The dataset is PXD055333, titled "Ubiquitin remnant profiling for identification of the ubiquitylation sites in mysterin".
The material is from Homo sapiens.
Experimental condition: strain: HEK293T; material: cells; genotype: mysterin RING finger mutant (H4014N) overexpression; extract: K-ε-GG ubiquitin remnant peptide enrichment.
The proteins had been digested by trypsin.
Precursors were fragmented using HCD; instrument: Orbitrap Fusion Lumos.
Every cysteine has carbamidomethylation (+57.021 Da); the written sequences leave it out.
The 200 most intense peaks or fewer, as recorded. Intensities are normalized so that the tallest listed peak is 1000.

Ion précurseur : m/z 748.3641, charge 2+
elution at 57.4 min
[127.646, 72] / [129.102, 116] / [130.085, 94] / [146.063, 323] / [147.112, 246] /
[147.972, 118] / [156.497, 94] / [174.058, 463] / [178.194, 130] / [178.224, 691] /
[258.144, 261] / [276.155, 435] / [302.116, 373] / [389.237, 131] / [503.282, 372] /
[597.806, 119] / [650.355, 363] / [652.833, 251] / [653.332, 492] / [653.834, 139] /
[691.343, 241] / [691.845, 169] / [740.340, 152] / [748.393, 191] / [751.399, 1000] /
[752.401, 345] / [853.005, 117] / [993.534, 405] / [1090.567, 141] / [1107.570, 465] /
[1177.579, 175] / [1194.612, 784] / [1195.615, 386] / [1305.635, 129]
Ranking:
- [+42.0106]-MQSNK[+114.0429]TFNLEK (secure, 99%)
Mods: acetylation on the N-terminus and a diglycine remnant of ubiquitin on K5
Calculated mass: 1494.7137 Da
Precursor error: -0.0 ppm
Share of listed intensity explained: 80%
Cleavages seen: 10 of 10
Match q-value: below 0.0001
Taxon: Homo sapiens
Measured neutral mass: 1494.714 Da
Peaks accounted for:
| m/z | ion |
|---|---|
| 751.399 | y6 |
| 1194.612 | y9 |
| 653.332 | y10-17^2+ |
| 1107.570 | y8 |
| 174.058 | b1 |
| 276.155 | y2 |
| 993.534 | y7 |
| 1195.615 | y9 isotope |
| 302.116 | b2 |
| 503.282 | y4 |
| 650.355 | y5 |
| 752.401 | y6 isotope |
| 146.063 | a1 |
| 258.144 | y2-18 |
| 652.833 | y10-18^2+ |
| 147.112 | y1 |
| 1177.579 | y9-17 |
| 1090.567 | y8-17 |
| 653.834 | y10-17^2+ isotope |
| 389.237 | y3 |
| 1305.635 | y10-17 |
| 597.806 | y9^2+ |
| 129.102 | y1-18 |
| 130.085 | y1-17 |